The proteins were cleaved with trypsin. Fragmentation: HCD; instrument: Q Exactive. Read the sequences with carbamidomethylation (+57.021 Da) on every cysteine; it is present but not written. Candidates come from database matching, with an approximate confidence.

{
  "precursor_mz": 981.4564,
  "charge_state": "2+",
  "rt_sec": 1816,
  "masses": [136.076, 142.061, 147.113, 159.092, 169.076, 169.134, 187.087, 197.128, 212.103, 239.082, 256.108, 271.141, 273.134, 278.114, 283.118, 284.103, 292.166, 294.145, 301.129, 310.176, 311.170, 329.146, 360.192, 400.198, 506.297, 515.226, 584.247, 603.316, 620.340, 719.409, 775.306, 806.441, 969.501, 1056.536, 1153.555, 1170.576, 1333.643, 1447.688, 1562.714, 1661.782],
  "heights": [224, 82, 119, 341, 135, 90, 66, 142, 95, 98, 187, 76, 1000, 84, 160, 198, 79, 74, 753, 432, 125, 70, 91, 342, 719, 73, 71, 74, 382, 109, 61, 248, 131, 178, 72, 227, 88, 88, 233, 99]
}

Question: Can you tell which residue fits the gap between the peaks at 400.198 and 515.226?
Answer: The gap comes to 115.028. The residue that fits is aspartate (D), residue mass 115.027.

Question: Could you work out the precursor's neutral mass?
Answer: That works out to 1960.898 Da: (m/z − 1.00728) × 2.

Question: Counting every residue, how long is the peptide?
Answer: Residue count: 16.

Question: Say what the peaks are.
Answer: 136.076 [Y immonium], 147.113 [y(1)], 159.092 [W immonium], 169.134 [internal PV-CO], 197.128 [internal PV], 212.103 [internal NP], 273.134 [a(2)], 278.114 [internal NY], 283.118 [b(2)-H2O], 284.103 [b(2)-NH3], 292.166 [y(2)-H2O], 301.129 [b(2)], 310.176 [y(2)], 311.170 [internal VNP], 329.146 [internal VDN], 360.192 [internal PVY], 400.198 [b(3)], 506.297 [y(4)], 515.226 [b(4)], 603.316 [y(5)-NH3], 620.340 [y(5)], 719.409 [y(6)], 775.306 [b(6)-NH3], 806.441 [y(7)], 969.501 [y(8)], 1056.536 [y(9)], 1153.555 [y(10)-NH3], 1170.576 [y(10)], 1333.643 [y(11)], 1447.688 [y(12)], 1562.714 [y(13)], 1661.782 [y(14)]

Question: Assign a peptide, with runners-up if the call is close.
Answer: NWVDNYNSYSVNPVYK (99%)

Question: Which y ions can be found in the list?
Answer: y1, y2, y4, y5, y6, y7, y8, y9, y10, y11, y12, y13 and y14.